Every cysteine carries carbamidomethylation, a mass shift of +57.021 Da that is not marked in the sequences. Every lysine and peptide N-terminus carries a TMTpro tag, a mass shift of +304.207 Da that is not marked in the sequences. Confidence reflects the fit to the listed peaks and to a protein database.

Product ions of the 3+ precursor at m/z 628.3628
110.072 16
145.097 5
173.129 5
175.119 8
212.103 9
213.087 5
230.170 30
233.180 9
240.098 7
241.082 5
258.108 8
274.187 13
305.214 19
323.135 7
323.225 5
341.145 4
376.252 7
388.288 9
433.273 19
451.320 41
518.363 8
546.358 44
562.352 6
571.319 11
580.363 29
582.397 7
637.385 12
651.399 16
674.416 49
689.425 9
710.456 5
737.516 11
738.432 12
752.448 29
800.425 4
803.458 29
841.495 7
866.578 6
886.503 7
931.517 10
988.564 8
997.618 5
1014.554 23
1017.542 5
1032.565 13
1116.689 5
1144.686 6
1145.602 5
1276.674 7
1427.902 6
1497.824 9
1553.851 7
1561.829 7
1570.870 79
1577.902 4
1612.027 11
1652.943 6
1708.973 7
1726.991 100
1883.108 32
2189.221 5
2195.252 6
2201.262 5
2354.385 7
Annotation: y(1)+ +K at 451.320; y(2)+ +E at 580.363; y(3)+ +A at 651.399; y(4)+ +T at 752.448; b(1)+ +A at 376.252; b(2)+ +G at 433.273; b(3)+ +I at 546.358; b(4)+ +Q at 674.416; b(5)+ +E at 803.458; b(6)+ +Q at 931.517; b(7)+ +T at 1032.565; y(2)-H2O+ at 562.352; b(7)-H2O+ at 1014.554; a(3)+ at 518.363; whole tag at 305.214
Candidates: {"AGIQEQTVTAEK": "very strong"}
Modifications: only the fixed ones
Monoisotopic mass: 1882.0657 Da
Error: +0.5 ppm
Share of listed intensity explained: 38%
Cleavages seen: 11 of 11
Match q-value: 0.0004
Order not shown by the fragments: none

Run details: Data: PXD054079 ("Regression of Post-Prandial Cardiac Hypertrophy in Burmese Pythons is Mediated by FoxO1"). Material from Python bivittatus was analysed. Sample conditions: material: heart ventricle tissue; mixed: pooled feeding timepoints (TMT multiplex). Cleaved with trypsin. MS/MS acquired on Q Exactive HF-X. Peaks come from MaxQuant's processed lists, in which most multiply charged fragments are given as 1+.